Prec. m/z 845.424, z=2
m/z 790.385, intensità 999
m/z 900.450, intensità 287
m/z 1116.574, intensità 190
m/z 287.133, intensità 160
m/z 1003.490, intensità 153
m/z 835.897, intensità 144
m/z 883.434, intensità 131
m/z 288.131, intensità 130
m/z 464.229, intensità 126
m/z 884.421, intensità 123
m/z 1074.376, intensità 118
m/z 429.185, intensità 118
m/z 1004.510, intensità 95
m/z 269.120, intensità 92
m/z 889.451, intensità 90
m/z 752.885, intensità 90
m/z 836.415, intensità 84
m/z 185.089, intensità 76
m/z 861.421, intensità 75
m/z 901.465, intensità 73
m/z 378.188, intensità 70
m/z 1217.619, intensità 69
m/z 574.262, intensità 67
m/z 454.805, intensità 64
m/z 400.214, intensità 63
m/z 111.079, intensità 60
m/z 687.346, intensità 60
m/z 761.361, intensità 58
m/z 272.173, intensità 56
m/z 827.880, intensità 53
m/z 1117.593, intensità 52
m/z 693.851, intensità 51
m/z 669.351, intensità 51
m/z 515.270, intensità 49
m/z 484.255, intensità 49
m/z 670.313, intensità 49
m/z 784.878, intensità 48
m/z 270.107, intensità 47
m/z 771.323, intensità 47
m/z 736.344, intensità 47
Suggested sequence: GQTWTLNVPAGTSMAR
Conf.: 0.99
Mods: none; Elemental formula: C72H116N22O23S; Monoisotopic mass: 1688.8304 Da; Intensity explained: 64%; Bond coverage: 8 of 15; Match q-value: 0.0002; Source protein: Osmotin (V5XVK5); Measured neutral mass: 1688.833 Da; Stretches of unproven order: G1-Q2, P9-T12, S13-R16
Assigned peaks:
269.12 → b3-H2O+
270.11 → b3-NH3+
287.13 → b3+
288.13 → TW internal
464.23 → y4+
574.26 → b5+
670.31 → b6-NH3+
687.35 → b6+
693.85 → y13-NH3++
752.89 → y14++
790.39 → y8+
836.42 → precursor-H2O++
883.43 → b8-NH3+
889.45 → y9+
900.45 → b8+
1003.49 → y10+
1116.57 → y11+
1217.62 → y12+

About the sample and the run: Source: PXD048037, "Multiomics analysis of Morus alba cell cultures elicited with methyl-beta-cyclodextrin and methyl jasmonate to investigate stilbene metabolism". The origin of the sample is Morus alba. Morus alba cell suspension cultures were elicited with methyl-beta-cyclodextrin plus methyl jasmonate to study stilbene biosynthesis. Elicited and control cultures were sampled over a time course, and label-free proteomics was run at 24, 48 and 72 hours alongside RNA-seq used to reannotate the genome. Recorded for this sample: material: suspension culture cells; extract: total protein, phenol extraction, tryptic digest. Cleaved with trypsin. Instrument used: 6550 iFunnel Q-TOF LC/MS. Fragmentation used: CID.